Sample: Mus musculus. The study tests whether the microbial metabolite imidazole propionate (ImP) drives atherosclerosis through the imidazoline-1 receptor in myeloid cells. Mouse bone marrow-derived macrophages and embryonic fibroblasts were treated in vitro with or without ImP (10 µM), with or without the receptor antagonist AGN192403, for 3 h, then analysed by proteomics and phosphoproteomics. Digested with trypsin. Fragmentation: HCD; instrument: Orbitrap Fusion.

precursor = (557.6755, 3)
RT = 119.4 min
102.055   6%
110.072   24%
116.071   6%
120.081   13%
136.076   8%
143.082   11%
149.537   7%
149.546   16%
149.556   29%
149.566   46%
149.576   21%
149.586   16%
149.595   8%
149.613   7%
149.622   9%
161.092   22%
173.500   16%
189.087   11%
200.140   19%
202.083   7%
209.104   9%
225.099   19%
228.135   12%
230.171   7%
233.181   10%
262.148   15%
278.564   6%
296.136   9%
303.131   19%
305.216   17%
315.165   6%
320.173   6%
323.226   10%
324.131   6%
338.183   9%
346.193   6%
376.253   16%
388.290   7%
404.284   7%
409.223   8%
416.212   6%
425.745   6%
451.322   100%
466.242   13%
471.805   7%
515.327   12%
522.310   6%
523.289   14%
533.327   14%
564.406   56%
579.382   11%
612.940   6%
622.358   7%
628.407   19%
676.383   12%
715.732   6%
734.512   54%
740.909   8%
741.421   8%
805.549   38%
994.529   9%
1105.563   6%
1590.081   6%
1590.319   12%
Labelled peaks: [(110.072, "imm H"), (161.092, "a2"), (189.087, "b2"), (200.140, "internal NL-CO"), (202.083, "internal SN"), (209.104, "internal HA"), (225.099, "internal SH"), (228.135, "internal NL"), (296.136, "internal SHA"), (303.131, "b3"), (305.216, "cleaved tag"), (315.165, "internal SNL"), (320.173, "internal LSH-H2O"), (338.183, "internal LSH"), (409.223, "internal LSHA"), (416.212, "b4"), (451.322, "y1"), (471.805, "y6^2"), (515.327, "y7^2"), (564.406, "y2"), (628.407, "y9^2"), (734.512, "y4"), (805.549, "y5"), (994.529, "b10")]
Peptide call: TSNLLLSHAGILK(tmtpro)
Confidence in the match: very high, 99%
Other possibilities: none in contention
Mods: a TMTpro tag on K13
Chemical formula: C69[13C]7H132N18[15N]2O21
Backbone bonds with an ion: 10 of 12
Protein: Cyclin-dependent kinase 11B (Cdk11b, P24788)
Residues: 554-566
Protein's organism: Mus musculus
Neutral mass: 1670.005 Da
Residues the ladder does not order: T1-S2